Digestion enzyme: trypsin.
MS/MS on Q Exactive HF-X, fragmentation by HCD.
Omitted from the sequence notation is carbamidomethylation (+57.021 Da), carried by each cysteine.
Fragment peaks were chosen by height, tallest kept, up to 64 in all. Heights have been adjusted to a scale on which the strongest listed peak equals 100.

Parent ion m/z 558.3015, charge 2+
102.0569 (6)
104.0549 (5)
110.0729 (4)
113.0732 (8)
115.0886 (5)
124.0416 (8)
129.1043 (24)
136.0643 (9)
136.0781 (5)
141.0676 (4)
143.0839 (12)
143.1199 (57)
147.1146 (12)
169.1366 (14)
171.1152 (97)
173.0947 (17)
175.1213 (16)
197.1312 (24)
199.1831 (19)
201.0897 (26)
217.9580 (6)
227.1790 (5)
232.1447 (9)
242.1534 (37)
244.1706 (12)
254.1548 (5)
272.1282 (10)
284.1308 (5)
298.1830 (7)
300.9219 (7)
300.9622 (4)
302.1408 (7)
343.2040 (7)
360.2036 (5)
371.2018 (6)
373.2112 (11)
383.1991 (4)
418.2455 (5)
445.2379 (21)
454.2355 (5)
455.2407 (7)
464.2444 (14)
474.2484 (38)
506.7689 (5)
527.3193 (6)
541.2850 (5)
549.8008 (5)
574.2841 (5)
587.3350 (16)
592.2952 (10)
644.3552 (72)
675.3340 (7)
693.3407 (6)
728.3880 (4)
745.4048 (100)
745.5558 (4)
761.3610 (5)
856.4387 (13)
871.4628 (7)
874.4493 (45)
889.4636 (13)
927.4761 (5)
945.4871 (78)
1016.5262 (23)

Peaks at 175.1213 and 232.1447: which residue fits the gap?
The gap is 57.0234, which matches glycine (G), residue mass 57.0215.

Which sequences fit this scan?
- VAAETGINQGR (confident, 99%)

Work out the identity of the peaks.
745.40 (y7), 171.12 (b2), 945.49 (y9), 644.36 (y6), 143.12 (a2), 874.45 (y8), 474.25 (y4), 242.15 (b3), 201.09 (int AE), 1016.53 (y10), 173.09 (int AE-CO), 175.12 (y1), 587.34 (y5), 464.24 (y9-H2O++), 856.44 (y8-H2O), 143.08 (int AA), 272.13 (int AAE), 232.14 (y2), 302.14 (int AET), 343.20 (a4), 371.20 (b4), 102.06 (E immonium), 927.48 (y9-H2O), 360.20 (y3), 115.09 (int AA-CO), 454.24 (b5-H2O)

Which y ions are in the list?
y1, y2, y3, y4, y5, y6, y7, y8, y9 and y10.

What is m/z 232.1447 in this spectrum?
m/z 232.1447: y2, the last 2 residues (GR), charge 1+.

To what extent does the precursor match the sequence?
The computed m/z is 558.2938; the error is therefore +13.8 ppm.